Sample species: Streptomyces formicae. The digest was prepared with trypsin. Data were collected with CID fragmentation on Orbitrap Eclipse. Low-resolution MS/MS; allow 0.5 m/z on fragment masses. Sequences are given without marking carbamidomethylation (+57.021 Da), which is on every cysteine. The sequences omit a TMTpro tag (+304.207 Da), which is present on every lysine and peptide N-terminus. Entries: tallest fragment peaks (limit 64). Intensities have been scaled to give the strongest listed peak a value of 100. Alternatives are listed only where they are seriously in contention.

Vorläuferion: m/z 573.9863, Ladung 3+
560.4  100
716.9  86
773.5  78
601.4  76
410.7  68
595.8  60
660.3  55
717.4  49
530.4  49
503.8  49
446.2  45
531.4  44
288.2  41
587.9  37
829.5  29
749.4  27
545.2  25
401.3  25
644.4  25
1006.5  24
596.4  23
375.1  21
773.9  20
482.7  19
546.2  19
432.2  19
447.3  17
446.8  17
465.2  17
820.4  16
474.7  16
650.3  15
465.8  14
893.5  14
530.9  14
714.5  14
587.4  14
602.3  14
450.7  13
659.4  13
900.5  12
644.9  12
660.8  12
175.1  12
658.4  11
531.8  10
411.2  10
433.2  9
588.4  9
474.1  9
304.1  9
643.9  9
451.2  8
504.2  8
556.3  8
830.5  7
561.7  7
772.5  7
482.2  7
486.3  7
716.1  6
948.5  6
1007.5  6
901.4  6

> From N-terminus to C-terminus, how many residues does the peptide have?
The peptide has 13 residues.

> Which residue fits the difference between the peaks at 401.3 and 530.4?
A residue mass of 129.0, that of glutamate (E), matches the observed gap of 129.1.

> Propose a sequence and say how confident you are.
1) ETDVAADLAELLR, 99%

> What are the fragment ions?
175.1: y1, 288.2: y2, 401.3: y3, 530.4: y4, 601.4: y5, 714.5: y6, 829.5: y7, 900.5: y8, 450.7: y8++, 486.3: y9++, 643.9: y12++, 650.3: b3, 749.4: b4, 820.4: b5, 446.2: b6++, 1006.5: b7, 503.8: b7++, 560.4: b8++, 595.8: b9++, 660.3: b10++, 716.9: b11++, 773.5: b12++, 602.3: y5 isotope, 830.5: y7 isotope, 901.4: y8 isotope, 1007.5: b7 isotope

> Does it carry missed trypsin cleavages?
Count: 0.

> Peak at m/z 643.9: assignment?
For m/z 643.9, the assignment is y12++: the last 12 residues (TDVAADLAELLR), charge 2+.

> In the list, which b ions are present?
b3, b4, b5, b6, b7, b8, b9, b10, b11 and b12.

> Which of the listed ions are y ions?
y1, y2, y3, y4, y5, y6, y7, y8, y9 and y12.